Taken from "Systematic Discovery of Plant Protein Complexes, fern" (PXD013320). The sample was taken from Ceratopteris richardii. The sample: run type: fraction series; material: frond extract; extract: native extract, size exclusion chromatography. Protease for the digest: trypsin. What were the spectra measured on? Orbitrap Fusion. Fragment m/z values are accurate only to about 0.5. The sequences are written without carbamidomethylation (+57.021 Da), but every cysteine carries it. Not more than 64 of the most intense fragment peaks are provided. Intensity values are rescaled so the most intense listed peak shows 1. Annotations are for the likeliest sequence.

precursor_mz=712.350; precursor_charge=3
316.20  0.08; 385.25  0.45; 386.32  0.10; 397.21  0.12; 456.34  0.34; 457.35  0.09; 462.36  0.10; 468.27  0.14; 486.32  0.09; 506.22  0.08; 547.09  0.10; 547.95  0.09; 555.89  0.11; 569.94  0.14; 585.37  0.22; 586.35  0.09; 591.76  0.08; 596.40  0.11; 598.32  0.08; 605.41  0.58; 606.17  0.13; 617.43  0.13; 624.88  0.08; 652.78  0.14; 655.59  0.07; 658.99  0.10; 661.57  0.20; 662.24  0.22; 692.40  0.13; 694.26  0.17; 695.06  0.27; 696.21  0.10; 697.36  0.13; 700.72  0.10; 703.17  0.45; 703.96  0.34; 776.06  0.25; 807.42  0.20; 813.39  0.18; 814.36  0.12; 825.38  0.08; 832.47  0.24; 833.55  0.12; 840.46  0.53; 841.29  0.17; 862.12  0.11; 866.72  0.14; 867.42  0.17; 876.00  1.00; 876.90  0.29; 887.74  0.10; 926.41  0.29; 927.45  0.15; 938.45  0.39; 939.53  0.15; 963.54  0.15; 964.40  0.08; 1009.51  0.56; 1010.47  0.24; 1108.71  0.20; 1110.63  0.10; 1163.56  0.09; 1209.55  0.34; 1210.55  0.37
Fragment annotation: 385.25 -> y3 | 386.32 -> y3 M+1 | 456.34 -> y4 | 457.35 -> y4 M+1 | 555.89 -> b11++ | 585.37 -> y5 | 586.35 -> y5 M+1 | 596.40 -> b12-H2O++ | 605.41 -> b12++ | 652.78 -> b13-H2O++ | 697.36 -> y6-NH3 | 776.06 -> b15++ | 813.39 -> y7 | 825.38 -> a8 | 840.46 -> b16++ | 876.00 -> b17++ | 926.41 -> y8 or y18-H2O++ | 1209.55 -> b12
Proposed peptide: QHNADATDEGAVIVEEAPLR
P(correct): 90%
Molecular formula: C89H143N27O34
From protein: UspA domain-containing protein (KP509_37G020500, A0A8T2Q752)
Residues: 200-219
Protein's organism: Ceratopteris richardii
Residues whose order the peaks leave open: Q1-A11, V14-E15, P18-R20